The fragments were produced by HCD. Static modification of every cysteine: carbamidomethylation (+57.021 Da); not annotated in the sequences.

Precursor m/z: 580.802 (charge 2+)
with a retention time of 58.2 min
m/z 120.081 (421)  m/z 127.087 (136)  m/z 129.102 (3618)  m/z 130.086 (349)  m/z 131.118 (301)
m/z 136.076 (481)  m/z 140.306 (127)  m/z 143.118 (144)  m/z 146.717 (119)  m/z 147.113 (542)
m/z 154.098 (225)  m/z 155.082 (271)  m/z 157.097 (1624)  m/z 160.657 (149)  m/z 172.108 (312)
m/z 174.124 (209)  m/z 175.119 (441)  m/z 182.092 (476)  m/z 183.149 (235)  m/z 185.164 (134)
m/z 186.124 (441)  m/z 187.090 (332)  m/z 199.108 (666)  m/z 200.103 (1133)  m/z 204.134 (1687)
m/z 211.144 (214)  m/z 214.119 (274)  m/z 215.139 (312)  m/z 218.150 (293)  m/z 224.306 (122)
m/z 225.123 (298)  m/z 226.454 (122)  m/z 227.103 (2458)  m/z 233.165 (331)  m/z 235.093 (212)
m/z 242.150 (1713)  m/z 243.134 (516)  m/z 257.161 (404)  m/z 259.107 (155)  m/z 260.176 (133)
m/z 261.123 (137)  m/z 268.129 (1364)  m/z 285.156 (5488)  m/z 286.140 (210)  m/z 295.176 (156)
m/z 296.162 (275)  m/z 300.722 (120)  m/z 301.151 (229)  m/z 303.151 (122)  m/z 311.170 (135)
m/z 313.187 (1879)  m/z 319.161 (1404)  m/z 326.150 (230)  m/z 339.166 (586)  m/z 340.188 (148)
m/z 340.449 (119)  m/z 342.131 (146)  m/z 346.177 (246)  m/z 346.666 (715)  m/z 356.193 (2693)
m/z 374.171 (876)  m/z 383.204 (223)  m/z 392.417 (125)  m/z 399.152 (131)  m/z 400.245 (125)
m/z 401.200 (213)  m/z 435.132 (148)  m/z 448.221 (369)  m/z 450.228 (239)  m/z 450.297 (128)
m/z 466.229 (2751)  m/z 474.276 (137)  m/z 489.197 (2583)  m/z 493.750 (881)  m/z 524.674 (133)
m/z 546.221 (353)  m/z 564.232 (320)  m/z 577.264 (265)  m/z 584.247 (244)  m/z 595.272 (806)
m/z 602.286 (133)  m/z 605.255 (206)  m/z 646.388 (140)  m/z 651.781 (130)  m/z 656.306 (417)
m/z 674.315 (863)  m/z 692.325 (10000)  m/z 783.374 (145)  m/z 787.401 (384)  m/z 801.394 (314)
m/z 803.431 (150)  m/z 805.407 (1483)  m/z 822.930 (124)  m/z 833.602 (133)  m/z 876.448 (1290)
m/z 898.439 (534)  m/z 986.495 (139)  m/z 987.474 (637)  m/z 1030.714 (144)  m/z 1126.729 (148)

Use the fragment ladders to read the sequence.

Since the precursor at m/z 580.802 has charge 2+, its neutral mass is 1159.589 Da.

In the y series, reading runs from the C-terminus and begins at water plus a proton (19.018):
y1 147.113: +128.095 = K
y2 204.134: +57.021 = G
y3 319.161: +115.027 = D
y4 466.229: +147.068 = F
y5 595.272: +129.043 = E
y6 692.325: +97.053 = P
y7 805.407: +113.082 = L/I
y8 876.448: +71.041 = A
Interval from the last y ion to the full peptide (MH+): 284.15 = tentatively Q + R, order unknown

b ladder as read from the N-terminus, with a proton (1.007) as the base:
b? 157.097: +156.090 = tentatively R, or G + V, order unknown
b? 285.156: +128.059 = Q
b? 356.193: +71.037 = A

Partial sequence: (156.090 Da)QALPEFDGK. Leu and Ile weigh the same, so both are written L.

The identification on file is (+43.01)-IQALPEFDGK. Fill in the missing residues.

156.090 = (+43.01)-I (calculated 156.090)
Peptide mass: 1159.587 Da (calculated).

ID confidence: 0.99
Peak assignments:
| m/z | ion |
|---|---|
| 120.08 | Imm-F |
| 129.10 | a1+ |
| 130.09 | y1-NH3+ |
| 147.11 | y1+ |
| 157.10 | b1+ |
| 172.11 | int(QA-CO) |
| 183.15 | int(LP-CO) |
| 186.12 | y2-H2O+ |
| 199.11 | int(PE-CO) |
| 200.10 | int(QA) |
| 204.13 | y2+ |
| 211.14 | int(LP) |
| 227.10 | int(PE) |
| 257.16 | a2+ |
| 268.13 | b2-NH3+ |
| 285.16 | b2+ |
| 301.15 | y3-H2O+ |
| 313.19 | int(QAL) |
| 319.16 | y3+ |
| 339.17 | b3-NH3+ |
| 340.19 | int(LPE) |
| 346.67 | y6++ |
| 356.19 | b3+ |
| 374.17 | int(PEF) |
| 448.22 | y4-H2O+ |
| 466.23 | y4+ |
| 489.20 | int(PEFD) |
| 493.75 | y9-H2O++ |
| 546.22 | int(PEFDG) |
| 577.26 | y5-H2O+ |
| 595.27 | y5+ |
| 674.32 | y6-H2O+ |
| 692.33 | y6+ |
| 787.40 | y7-H2O+ |
| 805.41 | y7+ |
| 876.45 | y8+ |
| 986.50 | y9-H2O+ |
| 987.47 | y9-NH3+ |